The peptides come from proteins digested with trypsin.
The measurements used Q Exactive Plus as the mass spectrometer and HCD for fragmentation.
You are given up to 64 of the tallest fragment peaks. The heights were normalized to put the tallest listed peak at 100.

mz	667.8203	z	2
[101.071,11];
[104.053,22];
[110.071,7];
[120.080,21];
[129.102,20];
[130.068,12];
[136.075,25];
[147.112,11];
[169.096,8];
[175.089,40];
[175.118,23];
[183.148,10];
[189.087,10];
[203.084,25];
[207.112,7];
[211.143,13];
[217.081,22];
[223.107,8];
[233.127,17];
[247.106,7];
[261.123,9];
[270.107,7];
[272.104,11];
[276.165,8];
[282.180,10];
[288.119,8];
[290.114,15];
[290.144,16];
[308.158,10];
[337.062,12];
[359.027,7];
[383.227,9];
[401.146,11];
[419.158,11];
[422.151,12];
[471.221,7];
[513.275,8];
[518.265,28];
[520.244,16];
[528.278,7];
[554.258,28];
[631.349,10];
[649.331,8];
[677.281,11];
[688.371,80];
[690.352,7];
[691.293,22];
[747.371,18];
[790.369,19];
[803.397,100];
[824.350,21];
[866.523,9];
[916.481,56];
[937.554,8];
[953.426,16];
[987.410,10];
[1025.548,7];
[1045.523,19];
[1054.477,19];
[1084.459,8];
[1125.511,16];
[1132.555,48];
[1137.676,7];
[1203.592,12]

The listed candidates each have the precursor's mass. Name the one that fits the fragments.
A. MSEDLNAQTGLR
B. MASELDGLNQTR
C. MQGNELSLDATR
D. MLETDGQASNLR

Pick B, MASELDGLNQTR. Matched b and y ions per candidate: 2 for A, 13 for B, 3 for C and 3 for D.

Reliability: 99%
Peaks accounted for: 175.12 is y1; 276.17 is y2; 518.27 is y4; 631.35 is y5; 688.37 is y6; 803.40 is y7; 916.48 is y8; 1045.52 is y9; 1132.56 is y10; 1203.59 is y11; 203.08 is b2; 290.11 is b3; 419.16 is b4; 272.10 is b3-H2O; 401.15 is b4-H2O; 175.09 is a2; 189.09 is int. SE-CO; 217.08 is int. SE; 270.11 is int. ASE-H2O; 288.12 is int. ASE; 101.07 is Q immonium; 104.05 is M immonium